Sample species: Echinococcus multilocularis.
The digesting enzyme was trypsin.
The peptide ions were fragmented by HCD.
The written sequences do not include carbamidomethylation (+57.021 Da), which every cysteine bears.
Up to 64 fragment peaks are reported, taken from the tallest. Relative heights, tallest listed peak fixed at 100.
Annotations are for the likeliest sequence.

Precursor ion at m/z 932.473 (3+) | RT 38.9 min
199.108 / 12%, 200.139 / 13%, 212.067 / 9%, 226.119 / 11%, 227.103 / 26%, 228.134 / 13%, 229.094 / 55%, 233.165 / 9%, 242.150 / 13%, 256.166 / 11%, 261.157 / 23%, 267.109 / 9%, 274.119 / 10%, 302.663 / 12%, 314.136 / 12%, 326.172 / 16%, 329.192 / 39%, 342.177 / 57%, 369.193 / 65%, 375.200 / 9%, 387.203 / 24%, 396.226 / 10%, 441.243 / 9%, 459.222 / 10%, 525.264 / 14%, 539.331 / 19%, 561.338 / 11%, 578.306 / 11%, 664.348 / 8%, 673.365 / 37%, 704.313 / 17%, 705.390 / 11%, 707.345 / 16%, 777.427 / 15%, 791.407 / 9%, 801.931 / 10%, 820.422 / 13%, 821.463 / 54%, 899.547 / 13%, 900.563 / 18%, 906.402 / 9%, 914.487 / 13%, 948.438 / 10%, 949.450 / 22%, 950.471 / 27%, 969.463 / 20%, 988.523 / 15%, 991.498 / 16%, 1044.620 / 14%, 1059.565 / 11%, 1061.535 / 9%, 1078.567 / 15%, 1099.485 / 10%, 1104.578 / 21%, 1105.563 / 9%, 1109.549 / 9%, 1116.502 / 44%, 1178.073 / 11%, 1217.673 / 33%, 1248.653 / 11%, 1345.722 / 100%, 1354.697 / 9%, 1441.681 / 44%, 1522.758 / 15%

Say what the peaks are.
342.177 [b3] | 229.094 [b2] | 1441.681 [y13] | 1116.502 [y10] | 1217.673 [b11] | 261.157 [y2] | 1104.578 [b10] | 704.313 [y6] | 326.172 [internal PEV] | 707.345 [b6] | 991.498 [b9] | 820.422 [b7] | 1178.073 [y21++] | 578.306 [b5] | 1099.485 [y10-NH3] | 1109.549 [y20++] | 441.243 [b4] | 212.067 [b2-NH3] | 375.200 [y3] | 1354.697 [b12]

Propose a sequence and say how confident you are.
#1 NNLVHEIGNILHPEVPISDAEENNK: 99%

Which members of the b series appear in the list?
b2, b3, b4, b5, b6, b7, b9, b10, b11 and b12.